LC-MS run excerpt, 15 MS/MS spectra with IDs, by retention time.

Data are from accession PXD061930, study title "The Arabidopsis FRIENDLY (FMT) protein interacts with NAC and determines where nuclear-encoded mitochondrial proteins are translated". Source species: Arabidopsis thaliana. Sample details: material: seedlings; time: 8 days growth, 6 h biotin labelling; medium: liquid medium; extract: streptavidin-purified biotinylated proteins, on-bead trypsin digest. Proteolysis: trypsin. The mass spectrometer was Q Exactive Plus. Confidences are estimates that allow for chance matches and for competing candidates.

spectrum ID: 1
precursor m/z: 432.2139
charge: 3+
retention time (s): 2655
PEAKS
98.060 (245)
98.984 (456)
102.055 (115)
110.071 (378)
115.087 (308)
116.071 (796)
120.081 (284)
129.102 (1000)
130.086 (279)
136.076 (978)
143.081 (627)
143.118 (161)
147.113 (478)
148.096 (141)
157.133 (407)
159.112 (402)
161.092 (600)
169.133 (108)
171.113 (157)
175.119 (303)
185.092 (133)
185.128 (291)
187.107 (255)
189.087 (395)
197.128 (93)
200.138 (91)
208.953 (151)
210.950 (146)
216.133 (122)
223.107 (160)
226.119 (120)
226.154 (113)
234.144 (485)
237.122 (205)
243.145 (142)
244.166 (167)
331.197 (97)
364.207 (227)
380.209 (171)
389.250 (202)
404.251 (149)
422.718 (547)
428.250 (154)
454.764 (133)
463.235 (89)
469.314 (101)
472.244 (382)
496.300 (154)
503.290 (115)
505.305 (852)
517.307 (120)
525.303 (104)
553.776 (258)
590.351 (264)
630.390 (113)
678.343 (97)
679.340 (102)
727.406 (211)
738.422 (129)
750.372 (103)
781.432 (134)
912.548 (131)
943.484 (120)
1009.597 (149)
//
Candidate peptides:
1. STYSEHSVGISK - confident
Marked peaks: 102.055 [imm E], 110.071 [imm H], 129.102 [y1-H2O], 130.086 [y1-NH3], 136.076 [imm Y], 147.113 [y1], 161.092 [a2], 189.087 [b2], 216.133 [y2-H2O], 234.144 [y2], 364.207 [y7++], 404.251 [y4], 463.235 [y9-H2O++], 472.244 [y9++], 553.776 [y10++], 590.351 [y6], 727.406 [y7], 943.484 [y9]

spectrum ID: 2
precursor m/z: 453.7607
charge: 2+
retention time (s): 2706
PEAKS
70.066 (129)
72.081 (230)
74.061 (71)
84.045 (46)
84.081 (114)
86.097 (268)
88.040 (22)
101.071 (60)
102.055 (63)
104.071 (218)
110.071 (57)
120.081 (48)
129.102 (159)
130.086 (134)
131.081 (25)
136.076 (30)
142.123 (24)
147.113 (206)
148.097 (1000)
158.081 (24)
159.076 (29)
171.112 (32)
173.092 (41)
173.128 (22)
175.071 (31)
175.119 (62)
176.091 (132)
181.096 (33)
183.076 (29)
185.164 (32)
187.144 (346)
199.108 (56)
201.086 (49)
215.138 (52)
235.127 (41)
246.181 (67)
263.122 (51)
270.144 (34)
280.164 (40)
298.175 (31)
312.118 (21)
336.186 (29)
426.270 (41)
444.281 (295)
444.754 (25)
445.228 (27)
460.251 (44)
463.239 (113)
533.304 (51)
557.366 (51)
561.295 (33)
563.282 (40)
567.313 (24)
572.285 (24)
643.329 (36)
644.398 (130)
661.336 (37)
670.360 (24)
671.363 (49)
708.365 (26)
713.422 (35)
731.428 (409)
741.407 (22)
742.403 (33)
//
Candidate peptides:
1. MAFLPSLK - fairly confident
Marked peaks: 70.066 [imm P], 84.081 [imm K-NH3], 86.097 [imm L/I], 120.081 [imm F], 129.102 [y1-H2O], 130.086 [y1-NH3], 147.113 [y1], 280.164 [internal LPS-H2O], 298.175 [internal LPS], 426.270 [y4-H2O], 444.281 [y4], 444.754 [prec-H2O++], 445.228 [b4-H2O], 463.239 [b4], 557.366 [y5], 742.403 [b7-H2O]

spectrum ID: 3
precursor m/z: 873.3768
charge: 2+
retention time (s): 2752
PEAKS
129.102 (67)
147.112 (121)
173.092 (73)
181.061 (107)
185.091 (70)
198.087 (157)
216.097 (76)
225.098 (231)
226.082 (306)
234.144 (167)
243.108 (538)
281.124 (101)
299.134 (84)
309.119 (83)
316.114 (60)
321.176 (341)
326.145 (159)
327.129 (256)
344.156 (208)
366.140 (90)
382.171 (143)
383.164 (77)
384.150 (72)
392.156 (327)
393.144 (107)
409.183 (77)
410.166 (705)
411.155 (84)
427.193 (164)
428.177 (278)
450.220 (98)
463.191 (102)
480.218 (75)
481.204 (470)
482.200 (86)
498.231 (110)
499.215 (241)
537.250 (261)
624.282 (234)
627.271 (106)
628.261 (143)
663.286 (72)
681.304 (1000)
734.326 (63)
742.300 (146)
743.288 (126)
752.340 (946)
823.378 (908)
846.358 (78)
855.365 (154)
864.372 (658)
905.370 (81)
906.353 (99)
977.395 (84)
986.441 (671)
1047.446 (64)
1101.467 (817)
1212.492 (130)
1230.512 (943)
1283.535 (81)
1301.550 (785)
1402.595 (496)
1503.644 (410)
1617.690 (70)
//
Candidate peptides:
1. QNTTAEDYAAGSSESSK - confident
Marked peaks: 129.102 [y1-H2O], 147.112 [y1], 173.092 [internal TA], 198.087 [internal NT-H2O], 216.097 [internal NT], 225.098 [b2-H2O], 226.082 [b2-NH3], 234.144 [y2], 243.108 [b2], 316.114 [internal AED], 321.176 [y3], 326.145 [b3-H2O], 327.129 [b3-NH3], 344.156 [b3], 427.193 [b4-H2O], 428.177 [b4-NH3], 450.220 [y4], 498.231 [b5-H2O], 499.215 [b5-NH3], 537.250 [y5], 624.282 [y6], 627.271 [b6-H2O], 628.261 [b6-NH3], 681.304 [y7], 734.326 [y8-H2O], 742.300 [b7-H2O], 743.288 [b7-NH3], 752.340 [y8], 823.378 [y9], 864.372 [prec-H2O++], 905.370 [b8-H2O], 906.353 [b8-NH3], 986.441 [y10], 1047.446 [b10-H2O], 1101.467 [y11], 1212.492 [y12-H2O], 1230.512 [y12], 1283.535 [y13-H2O], 1301.550 [y13], 1402.595 [y14], 1503.644 [y15], 1617.690 [y16]

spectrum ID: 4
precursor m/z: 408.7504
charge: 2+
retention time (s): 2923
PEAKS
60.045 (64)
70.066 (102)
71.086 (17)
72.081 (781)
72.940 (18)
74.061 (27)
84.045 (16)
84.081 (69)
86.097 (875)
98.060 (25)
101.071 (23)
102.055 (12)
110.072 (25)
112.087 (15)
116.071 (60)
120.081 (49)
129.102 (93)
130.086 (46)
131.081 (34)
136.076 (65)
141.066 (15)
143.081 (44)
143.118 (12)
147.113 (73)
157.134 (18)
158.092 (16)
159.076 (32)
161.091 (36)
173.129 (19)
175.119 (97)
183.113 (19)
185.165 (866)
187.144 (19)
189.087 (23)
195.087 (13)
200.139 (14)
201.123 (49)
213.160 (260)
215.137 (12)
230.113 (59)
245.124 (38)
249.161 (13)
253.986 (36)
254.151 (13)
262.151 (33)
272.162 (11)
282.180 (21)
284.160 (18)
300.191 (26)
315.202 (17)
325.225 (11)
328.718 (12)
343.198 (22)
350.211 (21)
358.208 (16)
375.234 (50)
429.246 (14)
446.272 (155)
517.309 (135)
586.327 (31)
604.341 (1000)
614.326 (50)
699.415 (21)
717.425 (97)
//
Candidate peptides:
1. VLSDKVR - fairly confident
Marked peaks: 60.045 [imm S], 72.081 [imm V], 84.081 [imm K-NH3], 86.097 [imm L/I], 112.087 [imm R-NH3], 158.092 [y1-NH3], 173.129 [internal LS-CO], 175.119 [y1], 183.113 [internal LS-H2O], 185.165 [a2], 201.123 [internal LS], 213.160 [b2], 272.162 [b5++], 282.180 [b3-H2O], 300.191 [b3], 343.198 [internal DKV], 350.211 [y6-H2O++], 517.309 [y4], 586.327 [y5-H2O], 604.341 [y5], 699.415 [y6-H2O], 717.425 [y6]

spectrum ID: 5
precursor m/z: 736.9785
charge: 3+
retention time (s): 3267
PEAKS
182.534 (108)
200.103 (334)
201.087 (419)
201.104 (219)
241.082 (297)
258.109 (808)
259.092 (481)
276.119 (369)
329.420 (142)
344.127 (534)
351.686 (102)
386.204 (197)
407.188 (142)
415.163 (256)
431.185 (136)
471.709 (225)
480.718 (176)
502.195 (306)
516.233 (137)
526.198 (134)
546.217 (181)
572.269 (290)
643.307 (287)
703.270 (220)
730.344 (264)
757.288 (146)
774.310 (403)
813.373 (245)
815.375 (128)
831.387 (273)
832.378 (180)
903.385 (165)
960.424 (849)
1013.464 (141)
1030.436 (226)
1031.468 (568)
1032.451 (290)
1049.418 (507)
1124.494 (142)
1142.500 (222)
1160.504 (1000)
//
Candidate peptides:
1. AGEKGEASTEAEPMDASSNAQE - fairly confident
Marked peaks: 200.103 [internal AQ], 201.087 [internal EA], 258.109 [b3], 259.092 [y2-NH3], 276.119 [y2], 344.127 [internal PMD], 386.204 [b4], 407.188 [b9-H2O++], 415.163 [internal PMDA], 471.709 [b10-H2O++], 480.718 [b10++], 502.195 [internal PMDAS], 516.233 [b11++], 572.269 [b6], 643.307 [b7], 730.344 [b8], 813.373 [b9-H2O], 831.387 [b9], 960.424 [b10], 1013.464 [b11-H2O], 1031.468 [b11], 1049.418 [y10], 1142.500 [b12-H2O], 1160.504 [b12]

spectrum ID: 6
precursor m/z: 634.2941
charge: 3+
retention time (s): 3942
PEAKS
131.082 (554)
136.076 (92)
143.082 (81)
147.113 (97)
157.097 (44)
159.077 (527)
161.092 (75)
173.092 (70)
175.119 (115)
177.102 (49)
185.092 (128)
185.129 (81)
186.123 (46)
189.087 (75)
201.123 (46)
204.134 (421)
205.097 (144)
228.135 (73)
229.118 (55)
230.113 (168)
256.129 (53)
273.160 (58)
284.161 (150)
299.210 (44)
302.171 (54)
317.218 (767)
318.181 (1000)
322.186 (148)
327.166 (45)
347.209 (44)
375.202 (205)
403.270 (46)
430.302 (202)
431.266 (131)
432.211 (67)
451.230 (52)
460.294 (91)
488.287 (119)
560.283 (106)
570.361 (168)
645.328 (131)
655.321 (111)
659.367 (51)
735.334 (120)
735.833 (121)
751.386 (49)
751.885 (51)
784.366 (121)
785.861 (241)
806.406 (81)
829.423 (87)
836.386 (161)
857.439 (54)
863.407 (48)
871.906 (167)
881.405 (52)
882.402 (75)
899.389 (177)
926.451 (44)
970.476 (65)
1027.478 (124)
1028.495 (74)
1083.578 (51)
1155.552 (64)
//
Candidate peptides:
1. SAATTGEQQKDEGFEFR - confident
Marked peaks: 131.082 [a2], 159.077 [b2], 175.119 [y1], 230.113 [b3], 322.186 [y2], 432.211 [b5], 451.230 [y3], 655.321 [y5], 735.334 [y12++], 735.833 [y12++ iso1], 784.366 [y6], 785.861 [y13++], 836.386 [y14++], 871.906 [y15++], 899.389 [y7], 1027.478 [y8], 1155.552 [y9]

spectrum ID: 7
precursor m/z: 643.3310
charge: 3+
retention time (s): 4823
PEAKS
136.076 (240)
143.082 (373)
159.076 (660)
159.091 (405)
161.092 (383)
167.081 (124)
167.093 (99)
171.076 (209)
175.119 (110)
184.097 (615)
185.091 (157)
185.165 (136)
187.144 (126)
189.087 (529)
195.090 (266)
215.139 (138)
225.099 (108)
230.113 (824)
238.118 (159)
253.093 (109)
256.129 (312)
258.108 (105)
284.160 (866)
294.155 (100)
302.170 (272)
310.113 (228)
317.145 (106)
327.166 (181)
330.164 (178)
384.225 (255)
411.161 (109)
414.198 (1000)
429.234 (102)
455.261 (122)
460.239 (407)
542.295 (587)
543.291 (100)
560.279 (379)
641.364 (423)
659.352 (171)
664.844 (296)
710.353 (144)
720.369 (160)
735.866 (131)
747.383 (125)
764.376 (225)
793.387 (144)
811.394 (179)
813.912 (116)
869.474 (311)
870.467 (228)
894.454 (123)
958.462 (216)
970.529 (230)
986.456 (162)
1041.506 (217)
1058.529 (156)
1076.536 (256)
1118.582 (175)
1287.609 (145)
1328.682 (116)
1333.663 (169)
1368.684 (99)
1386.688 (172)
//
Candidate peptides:
1. TQIEQPISHFSTVPSEK - fairly confident
Marked peaks: 230.113 [b2], 460.239 [y4], 664.844 [y12++], 747.383 [y7], 793.387 [y14++], 894.454 [y8], 1328.682 [y12]

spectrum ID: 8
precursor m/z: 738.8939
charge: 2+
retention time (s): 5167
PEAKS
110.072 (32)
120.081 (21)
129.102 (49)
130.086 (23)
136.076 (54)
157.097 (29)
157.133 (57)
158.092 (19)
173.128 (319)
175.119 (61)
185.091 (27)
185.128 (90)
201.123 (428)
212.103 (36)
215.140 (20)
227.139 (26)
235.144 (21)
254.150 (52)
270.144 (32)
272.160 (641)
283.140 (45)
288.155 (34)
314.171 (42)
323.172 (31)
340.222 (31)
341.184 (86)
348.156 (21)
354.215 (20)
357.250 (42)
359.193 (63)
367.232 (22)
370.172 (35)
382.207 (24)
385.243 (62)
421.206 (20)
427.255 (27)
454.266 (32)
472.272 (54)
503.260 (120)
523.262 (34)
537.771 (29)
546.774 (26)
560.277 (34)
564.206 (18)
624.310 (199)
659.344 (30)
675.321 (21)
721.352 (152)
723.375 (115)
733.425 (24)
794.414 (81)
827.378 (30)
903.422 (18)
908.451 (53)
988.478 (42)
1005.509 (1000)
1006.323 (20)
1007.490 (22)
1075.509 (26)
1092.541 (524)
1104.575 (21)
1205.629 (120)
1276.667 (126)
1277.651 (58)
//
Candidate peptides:
1. SIALSPNAVTYANR - confident
Marked peaks: 136.076 [imm Y], 157.097 [internal SP-CO], 157.133 [internal IA-CO], 158.092 [y1-NH3], 173.128 [a2], 175.119 [y1], 185.091 [internal SP], 185.128 [internal IA], 201.123 [b2], 212.103 [internal PN], 254.150 [b3-H2O], 272.160 [b3], 283.140 [internal PNA], 357.250 [a4], 367.232 [b4-H2O], 370.172 [internal SPNA], 382.207 [internal PNAV], 385.243 [b4], 454.266 [b5-H2O], 472.272 [b5], 503.260 [y9++], 523.262 [y4], 537.771 [y10-H2O++], 546.774 [y10++], 624.310 [y5], 723.375 [y6], 794.414 [y7], 908.451 [y8], 988.478 [y9-NH3], 1005.509 [y9], 1075.509 [y10-NH3], 1092.541 [y10], 1205.629 [y11], 1276.667 [y12]

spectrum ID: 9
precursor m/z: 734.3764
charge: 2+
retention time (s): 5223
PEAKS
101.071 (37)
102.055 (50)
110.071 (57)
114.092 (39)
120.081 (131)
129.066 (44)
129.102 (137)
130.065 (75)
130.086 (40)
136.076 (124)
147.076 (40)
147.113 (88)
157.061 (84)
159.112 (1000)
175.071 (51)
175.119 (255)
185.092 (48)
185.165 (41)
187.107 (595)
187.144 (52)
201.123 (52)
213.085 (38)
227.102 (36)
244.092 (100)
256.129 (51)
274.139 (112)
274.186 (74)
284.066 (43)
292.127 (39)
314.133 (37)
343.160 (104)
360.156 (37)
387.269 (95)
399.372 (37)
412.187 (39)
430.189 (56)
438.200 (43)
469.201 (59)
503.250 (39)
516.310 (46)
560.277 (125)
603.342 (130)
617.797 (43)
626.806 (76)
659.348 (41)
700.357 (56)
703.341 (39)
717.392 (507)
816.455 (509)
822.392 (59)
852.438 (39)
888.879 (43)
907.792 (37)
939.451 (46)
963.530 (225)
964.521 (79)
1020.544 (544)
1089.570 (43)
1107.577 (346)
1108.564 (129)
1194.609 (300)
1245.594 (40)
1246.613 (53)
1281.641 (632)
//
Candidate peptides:
1. SVSSSGFVNSELVR - confident
Marked peaks: 102.055 [imm E], 120.081 [imm F], 147.076 [internal SS-CO], 157.061 [internal SS-H2O], 159.112 [a2], 175.071 [internal SS], 175.119 [y1], 187.107 [b2], 256.129 [b3-H2O], 274.139 [b3], 274.186 [y2], 292.127 [internal SGF], 343.160 [b4-H2O], 387.269 [y3], 430.189 [b5-H2O], 516.310 [y4], 603.342 [y5], 700.357 [y6-NH3], 717.392 [y6], 816.455 [y7], 963.530 [y8], 1020.544 [y9], 1089.570 [y10-H2O], 1107.577 [y10], 1194.609 [y11], 1281.641 [y12]

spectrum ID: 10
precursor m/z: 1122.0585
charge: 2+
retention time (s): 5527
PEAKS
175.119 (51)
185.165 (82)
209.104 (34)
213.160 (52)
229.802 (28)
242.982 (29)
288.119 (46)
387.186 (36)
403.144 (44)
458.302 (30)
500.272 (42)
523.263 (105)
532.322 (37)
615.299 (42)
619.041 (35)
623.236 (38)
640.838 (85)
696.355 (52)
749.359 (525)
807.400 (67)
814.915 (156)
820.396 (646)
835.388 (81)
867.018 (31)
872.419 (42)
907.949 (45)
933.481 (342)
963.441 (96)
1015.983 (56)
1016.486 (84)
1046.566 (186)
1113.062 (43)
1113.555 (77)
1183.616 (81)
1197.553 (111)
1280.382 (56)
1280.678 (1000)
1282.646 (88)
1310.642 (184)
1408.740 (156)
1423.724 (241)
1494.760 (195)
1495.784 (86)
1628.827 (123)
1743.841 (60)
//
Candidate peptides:
1. IVSEADGYQPHLIAPEQGYR - confident
Marked peaks: 175.119 [y1], 185.165 [a2], 213.160 [b2], 288.119 [internal SEA], 387.186 [internal VSEA], 403.144 [internal SEAD], 500.272 [b5], 523.263 [y4], 532.322 [internal PHLIA], 615.299 [b6], 640.838 [y11++], 696.355 [y12-NH3++], 749.359 [y6], 814.915 [y14++], 820.396 [y7], 835.388 [b8], 872.419 [y15++], 907.949 [y16++], 933.481 [y8], 963.441 [b9], 1015.983 [y18++], 1016.486 [y18++ iso1], 1046.566 [y9], 1113.062 [prec-H2O++], 1113.555 [prec-NH3++], 1183.616 [y10], 1197.553 [b11], 1280.678 [y11], 1282.646 [a12], 1310.642 [b12], 1408.740 [y12], 1423.724 [b13], 1494.760 [b14], 1628.827 [y14], 1743.841 [y15]

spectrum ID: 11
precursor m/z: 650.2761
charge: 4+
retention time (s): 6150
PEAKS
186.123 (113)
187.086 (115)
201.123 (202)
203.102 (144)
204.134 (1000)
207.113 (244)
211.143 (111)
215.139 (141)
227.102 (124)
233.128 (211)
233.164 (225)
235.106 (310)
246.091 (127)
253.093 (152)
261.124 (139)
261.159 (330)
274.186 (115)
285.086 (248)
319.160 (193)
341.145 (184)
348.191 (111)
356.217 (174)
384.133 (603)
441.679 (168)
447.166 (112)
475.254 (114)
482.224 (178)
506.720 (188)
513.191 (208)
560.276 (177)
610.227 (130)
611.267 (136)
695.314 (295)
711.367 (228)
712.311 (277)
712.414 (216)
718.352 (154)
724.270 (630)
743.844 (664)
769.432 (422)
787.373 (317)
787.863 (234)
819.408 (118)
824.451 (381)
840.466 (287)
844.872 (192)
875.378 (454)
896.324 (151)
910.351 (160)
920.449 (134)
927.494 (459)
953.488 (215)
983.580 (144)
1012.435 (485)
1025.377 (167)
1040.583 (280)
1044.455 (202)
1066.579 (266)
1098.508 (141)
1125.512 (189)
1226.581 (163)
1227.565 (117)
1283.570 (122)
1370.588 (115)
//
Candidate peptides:
1. MDHPENWDSPYTLHYTEYDGK - confident
Marked peaks: 186.123 [y2-H2O], 204.134 [y2], 215.139 [internal TL], 227.102 [internal PE], 233.128 [internal PY-CO], 253.093 [internal DH], 261.124 [internal PY], 319.160 [y3], 341.145 [internal PEN], 384.133 [b3], 447.166 [b7-NH3++], 475.254 [internal PYTL], 482.224 [y4], 506.720 [y8++], 513.191 [b8++], 610.227 [b5], 611.267 [y5], 695.314 [y11++], 712.311 [y6], 724.270 [b6], 743.844 [y12++], 844.872 [y14++], 875.378 [y7], 910.351 [b7], 1012.435 [y8], 1025.377 [b8], 1125.512 [y9]

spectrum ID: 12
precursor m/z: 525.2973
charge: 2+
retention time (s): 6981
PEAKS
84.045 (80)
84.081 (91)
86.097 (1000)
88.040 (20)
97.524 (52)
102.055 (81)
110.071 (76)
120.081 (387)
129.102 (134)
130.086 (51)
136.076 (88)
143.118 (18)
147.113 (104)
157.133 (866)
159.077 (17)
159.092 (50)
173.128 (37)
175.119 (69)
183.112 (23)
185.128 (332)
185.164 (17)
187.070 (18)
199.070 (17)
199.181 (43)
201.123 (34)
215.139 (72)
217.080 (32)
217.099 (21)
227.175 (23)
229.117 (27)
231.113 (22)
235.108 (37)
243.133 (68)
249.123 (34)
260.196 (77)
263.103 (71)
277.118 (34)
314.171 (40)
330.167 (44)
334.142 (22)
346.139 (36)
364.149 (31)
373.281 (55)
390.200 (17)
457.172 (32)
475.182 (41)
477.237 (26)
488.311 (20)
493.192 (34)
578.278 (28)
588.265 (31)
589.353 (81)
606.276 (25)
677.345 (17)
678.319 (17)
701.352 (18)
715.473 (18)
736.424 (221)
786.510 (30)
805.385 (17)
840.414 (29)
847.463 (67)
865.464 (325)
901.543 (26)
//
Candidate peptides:
1. ALEFSELLK - confident
Marked peaks: 84.045 [imm E-H2O], 84.081 [imm K-NH3], 86.097 [imm L/I], 102.055 [imm E], 120.081 [imm F], 129.102 [y1-H2O], 130.086 [y1-NH3], 147.113 [y1], 157.133 [a2], 185.128 [b2], 199.070 [internal SE-H2O], 199.181 [internal LL-CO], 215.139 [internal LE-CO], 217.080 [internal SE], 217.099 [internal FS-H2O], 227.175 [internal LL], 235.108 [internal FS], 243.133 [internal LE], 249.123 [internal EF-CO], 260.196 [y2], 277.118 [internal EF], 314.171 [b3], 330.167 [internal SEL], 346.139 [internal EFS-H2O], 364.149 [internal EFS], 373.281 [y3], 390.200 [internal LEF], 477.237 [internal LEFS], 493.192 [internal EFSE], 589.353 [y5], 736.424 [y6], 847.463 [y7-H2O], 865.464 [y7]

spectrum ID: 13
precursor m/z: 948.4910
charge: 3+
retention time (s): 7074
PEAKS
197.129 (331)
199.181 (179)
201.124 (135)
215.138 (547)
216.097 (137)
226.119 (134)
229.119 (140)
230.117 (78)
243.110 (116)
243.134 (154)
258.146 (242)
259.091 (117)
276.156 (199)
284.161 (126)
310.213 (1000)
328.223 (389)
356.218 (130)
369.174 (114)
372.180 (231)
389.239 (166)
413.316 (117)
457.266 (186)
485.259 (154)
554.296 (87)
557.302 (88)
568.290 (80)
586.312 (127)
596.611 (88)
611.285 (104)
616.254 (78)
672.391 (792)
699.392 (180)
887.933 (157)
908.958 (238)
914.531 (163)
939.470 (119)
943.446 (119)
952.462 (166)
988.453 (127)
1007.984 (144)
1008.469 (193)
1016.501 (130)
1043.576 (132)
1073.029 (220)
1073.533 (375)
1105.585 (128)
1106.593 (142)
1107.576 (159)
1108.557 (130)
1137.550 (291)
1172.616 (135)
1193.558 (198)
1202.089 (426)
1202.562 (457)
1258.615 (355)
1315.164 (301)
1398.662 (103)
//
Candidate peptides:
1. ITLLEELQEKTEEDEENKPSVIEK - fairly confident
Marked peaks: 197.129 [b2-H2O], 215.138 [b2], 243.134 [internal LE], 258.146 [y2-H2O], 259.091 [internal EE], 276.156 [y2], 284.161 [internal PSV], 310.213 [b3-H2O], 328.223 [b3], 356.218 [internal LLE], 389.239 [y3], 457.266 [internal TLLE], 485.259 [internal LLEE], 672.391 [y6], 699.392 [b6], 887.933 [y15++], 914.531 [y8], 943.446 [y16-H2O++], 952.462 [y16++], 1007.984 [y17-NH3++], 1016.501 [y17++], 1043.576 [y9], 1073.029 [y18++], 1073.533 [y18++ iso1], 1137.550 [y19++], 1172.616 [y10], 1193.558 [y20-NH3++], 1202.089 [y20++], 1258.615 [y21++], 1315.164 [y22++], 1398.662 [y12-H2O]

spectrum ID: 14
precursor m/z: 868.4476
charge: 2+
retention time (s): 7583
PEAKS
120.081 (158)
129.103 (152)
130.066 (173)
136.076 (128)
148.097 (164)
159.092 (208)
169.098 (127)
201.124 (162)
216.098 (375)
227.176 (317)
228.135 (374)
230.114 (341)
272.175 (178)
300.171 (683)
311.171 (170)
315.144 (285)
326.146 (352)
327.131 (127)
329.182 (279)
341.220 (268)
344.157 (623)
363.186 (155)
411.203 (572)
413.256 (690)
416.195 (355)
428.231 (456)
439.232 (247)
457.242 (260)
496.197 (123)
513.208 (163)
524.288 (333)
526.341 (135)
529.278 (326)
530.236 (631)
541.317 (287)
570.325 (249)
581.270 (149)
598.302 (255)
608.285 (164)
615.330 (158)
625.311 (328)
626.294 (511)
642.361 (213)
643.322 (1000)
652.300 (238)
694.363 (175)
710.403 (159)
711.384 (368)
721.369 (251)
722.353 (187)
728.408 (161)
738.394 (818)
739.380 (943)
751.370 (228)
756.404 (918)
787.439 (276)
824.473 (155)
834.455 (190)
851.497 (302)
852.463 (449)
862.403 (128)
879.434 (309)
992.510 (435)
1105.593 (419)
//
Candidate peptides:
1. VSEDSLLLQVSAMSEK - fairly confident
Marked peaks: 129.103 [y1-H2O], 169.098 [b2-H2O], 363.186 [y3], 652.300 [y6], 751.370 [y7], 862.403 [y8-NH3], 879.434 [y8], 992.510 [y9], 1105.593 [y10]

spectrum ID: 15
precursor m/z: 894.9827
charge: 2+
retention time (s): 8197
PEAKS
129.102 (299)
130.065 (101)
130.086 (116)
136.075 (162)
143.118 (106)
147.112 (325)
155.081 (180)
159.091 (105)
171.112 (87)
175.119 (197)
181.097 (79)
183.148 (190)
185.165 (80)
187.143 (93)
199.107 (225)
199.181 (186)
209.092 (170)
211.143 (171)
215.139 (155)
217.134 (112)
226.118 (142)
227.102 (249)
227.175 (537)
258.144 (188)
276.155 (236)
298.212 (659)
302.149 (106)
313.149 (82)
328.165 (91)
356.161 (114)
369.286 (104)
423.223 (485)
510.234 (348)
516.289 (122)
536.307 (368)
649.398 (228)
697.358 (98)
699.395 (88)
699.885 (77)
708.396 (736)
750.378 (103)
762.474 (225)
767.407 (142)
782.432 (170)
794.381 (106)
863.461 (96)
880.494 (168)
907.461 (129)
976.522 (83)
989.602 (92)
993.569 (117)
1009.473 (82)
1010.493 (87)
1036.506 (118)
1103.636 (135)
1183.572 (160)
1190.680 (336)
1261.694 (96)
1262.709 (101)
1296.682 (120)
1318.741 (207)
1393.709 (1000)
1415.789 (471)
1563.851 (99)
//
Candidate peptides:
1. EPFPGASNNLLLLFEK - confident
Marked peaks: 129.102 [y1-H2O], 130.086 [y1-NH3], 147.112 [y1], 155.081 [internal PG], 199.107 [a2], 199.181 [internal LL-CO], 209.092 [b2-H2O], 226.118 [internal PGA], 227.102 [b2], 227.175 [internal LL], 258.144 [y2-H2O], 276.155 [y2], 302.149 [internal FPG], 313.149 [internal PGAS], 356.161 [b3-H2O], 423.223 [y3], 510.234 [b5-H2O], 536.307 [y4], 699.395 [y13-H2O++], 699.885 [y13-NH3++], 708.396 [y13++], 762.474 [y6], 989.602 [y8], 1009.473 [b10-H2O], 1103.636 [y9], 1190.680 [y10], 1318.741 [y12], 1415.789 [y13]